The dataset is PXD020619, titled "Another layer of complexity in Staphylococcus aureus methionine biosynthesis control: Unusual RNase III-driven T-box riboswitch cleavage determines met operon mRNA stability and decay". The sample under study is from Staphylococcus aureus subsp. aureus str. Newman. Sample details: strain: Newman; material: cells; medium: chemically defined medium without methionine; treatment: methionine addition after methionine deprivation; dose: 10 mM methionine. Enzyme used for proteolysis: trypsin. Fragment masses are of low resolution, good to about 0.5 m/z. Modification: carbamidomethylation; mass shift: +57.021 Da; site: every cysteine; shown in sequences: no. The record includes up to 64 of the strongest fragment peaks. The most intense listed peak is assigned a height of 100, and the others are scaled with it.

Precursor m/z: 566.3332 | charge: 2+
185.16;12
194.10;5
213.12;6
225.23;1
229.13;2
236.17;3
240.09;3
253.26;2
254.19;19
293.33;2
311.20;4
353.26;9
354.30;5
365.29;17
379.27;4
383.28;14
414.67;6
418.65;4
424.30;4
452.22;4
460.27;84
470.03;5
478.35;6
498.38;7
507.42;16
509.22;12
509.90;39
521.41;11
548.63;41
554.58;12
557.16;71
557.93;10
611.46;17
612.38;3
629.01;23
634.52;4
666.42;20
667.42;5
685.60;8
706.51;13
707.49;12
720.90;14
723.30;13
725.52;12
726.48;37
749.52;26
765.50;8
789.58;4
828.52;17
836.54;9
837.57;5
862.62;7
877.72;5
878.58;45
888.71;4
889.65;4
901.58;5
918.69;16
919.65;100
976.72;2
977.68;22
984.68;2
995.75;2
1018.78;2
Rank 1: LVGK(+8.01)DLDEVK(+8.01)
Conf.: high, 99%
PTMs: a heavy SILAC label on K4 and a heavy SILAC label on K10 | Formula: C37[13C]12H86N8[15N]4O17 | Calculated monoisotopic mass: 1130.6518 Da | Intensity explained: 60% | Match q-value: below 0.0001 | Protein match: Uncharacterized protein (NWMN_0115, A0A0H3K6D1) | Location: 78-87
Peak assignments: 185.16 [a2] | 213.12 [b2] | 254.19 [y2] | 365.29 [y3-18] | 383.28 [y3] | 460.27 [y8^2] | 498.38 [y4] | 509.90 [y9^2] | 521.41 [b5] | 557.16 [parent-18^2] | 611.46 [y5] | 612.38 [y5 13C] | 634.52 [b6] | 726.48 [y6] | 749.52 [b7] | 862.62 [y7] | 878.58 [b8] | 901.58 [y8-18] | 919.65 [y8] | 977.68 [b9] | 1018.78 [y9]